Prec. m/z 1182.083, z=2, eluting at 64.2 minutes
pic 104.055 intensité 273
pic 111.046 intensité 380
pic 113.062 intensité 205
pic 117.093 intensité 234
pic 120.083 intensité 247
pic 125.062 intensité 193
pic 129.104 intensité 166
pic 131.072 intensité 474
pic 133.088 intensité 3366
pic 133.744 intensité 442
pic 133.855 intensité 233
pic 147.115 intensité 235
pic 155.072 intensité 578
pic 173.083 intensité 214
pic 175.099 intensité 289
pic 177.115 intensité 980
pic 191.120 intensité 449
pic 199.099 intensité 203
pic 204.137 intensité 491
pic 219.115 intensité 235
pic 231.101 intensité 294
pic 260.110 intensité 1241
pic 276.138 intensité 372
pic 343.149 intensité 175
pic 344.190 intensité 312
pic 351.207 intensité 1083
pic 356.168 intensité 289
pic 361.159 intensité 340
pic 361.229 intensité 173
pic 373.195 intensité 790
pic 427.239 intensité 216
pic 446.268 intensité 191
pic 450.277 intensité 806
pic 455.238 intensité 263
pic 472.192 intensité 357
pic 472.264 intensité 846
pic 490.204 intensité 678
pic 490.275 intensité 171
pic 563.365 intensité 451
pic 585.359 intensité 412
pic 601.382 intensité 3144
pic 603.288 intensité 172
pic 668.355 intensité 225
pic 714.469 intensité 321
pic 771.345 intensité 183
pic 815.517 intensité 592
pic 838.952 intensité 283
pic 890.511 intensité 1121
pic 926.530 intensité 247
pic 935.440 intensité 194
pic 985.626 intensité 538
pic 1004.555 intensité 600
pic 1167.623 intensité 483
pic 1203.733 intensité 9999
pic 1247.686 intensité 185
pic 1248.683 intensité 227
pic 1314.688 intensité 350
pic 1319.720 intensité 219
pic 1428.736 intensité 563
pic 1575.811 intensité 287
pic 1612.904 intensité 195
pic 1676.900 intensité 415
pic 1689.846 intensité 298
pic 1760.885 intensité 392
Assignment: MQTEIANFNFYNPTEIVFGK (fairly high)
Modifications: none; Calculated monoisotopic mass: 2362.1304 Da; Intensity explained: 28%; Cleavages seen: 16 of 19; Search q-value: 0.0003
Peak labels:
pic 104.055 intensité 273 = Imm-M
pic 111.046 intensité 380 = ?
pic 113.062 intensité 205 = ?
pic 117.093 intensité 234 = ?
pic 120.083 intensité 247 = Imm-F
pic 125.062 intensité 193 = ?
pic 129.104 intensité 166 = y1-H2O
pic 131.072 intensité 474 = ?
pic 133.088 intensité 3366 = ?
pic 133.744 intensité 442 = ?
pic 133.855 intensité 233 = ?
pic 147.115 intensité 235 = y1
pic 155.072 intensité 578 = ?
pic 173.083 intensité 214 = ?
pic 175.099 intensité 289 = ?
pic 177.115 intensité 980 = ?
pic 191.120 intensité 449 = ?
pic 199.099 intensité 203 = ?
pic 204.137 intensité 491 = y2
pic 219.115 intensité 235 = ?
pic 231.101 intensité 294 = ?
pic 260.110 intensité 1241 = b2
pic 276.138 intensité 372 = ?
pic 343.149 intensité 175 = b3-H2O
pic 344.190 intensité 312 = ?
pic 351.207 intensité 1083 = y3
pic 356.168 intensité 289 = ?
pic 361.159 intensité 340 = b3
pic 361.229 intensité 173 = ?
pic 373.195 intensité 790 = ?
pic 427.239 intensité 216 = ?
pic 446.268 intensité 191 = ?
pic 450.277 intensité 806 = y4
pic 455.238 intensité 263 = ?
pic 472.192 intensité 357 = b4-H2O
pic 472.264 intensité 846 = ?
pic 490.204 intensité 678 = b4
pic 490.275 intensité 171 = ?
pic 563.365 intensité 451 = y5
pic 585.359 intensité 412 = ?
pic 601.382 intensité 3144 = ?
pic 603.288 intensité 172 = b5
pic 668.355 intensité 225 = ?
pic 714.469 intensité 321 = ?
pic 771.345 intensité 183 = b7-NH3
pic 815.517 intensité 592 = ?
pic 838.952 intensité 283 = ?
pic 890.511 intensité 1121 = y8
pic 926.530 intensité 247 = ?
pic 935.440 intensité 194 = b8
pic 985.626 intensité 538 = ?
pic 1004.555 intensité 600 = y9
pic 1167.623 intensité 483 = y10
pic 1203.733 intensité 9999 = ?
pic 1247.686 intensité 185 = ?
pic 1248.683 intensité 227 = ?
pic 1314.688 intensité 350 = y11
pic 1319.720 intensité 219 = ?
pic 1428.736 intensité 563 = y12
pic 1575.811 intensité 287 = y13
pic 1612.904 intensité 195 = ?
pic 1676.900 intensité 415 = ?
pic 1689.846 intensité 298 = y14
pic 1760.885 intensité 392 = y15
Apparently also in the isolation window: QMLVVDPM(ox)LATGGSAIMAIDALK (2+), giving b3 373.195, y4 446.268, b4 472.264, y13 1247.686

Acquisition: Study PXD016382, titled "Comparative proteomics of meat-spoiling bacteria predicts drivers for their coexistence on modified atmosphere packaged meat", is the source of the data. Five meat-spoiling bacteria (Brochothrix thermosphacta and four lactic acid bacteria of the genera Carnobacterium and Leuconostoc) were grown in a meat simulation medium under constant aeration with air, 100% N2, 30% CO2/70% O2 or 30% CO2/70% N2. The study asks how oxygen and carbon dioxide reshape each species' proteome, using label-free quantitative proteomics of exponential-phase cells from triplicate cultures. Digestion was done with trypsin. Data were collected with HCD fragmentation on Q Exactive HF-X.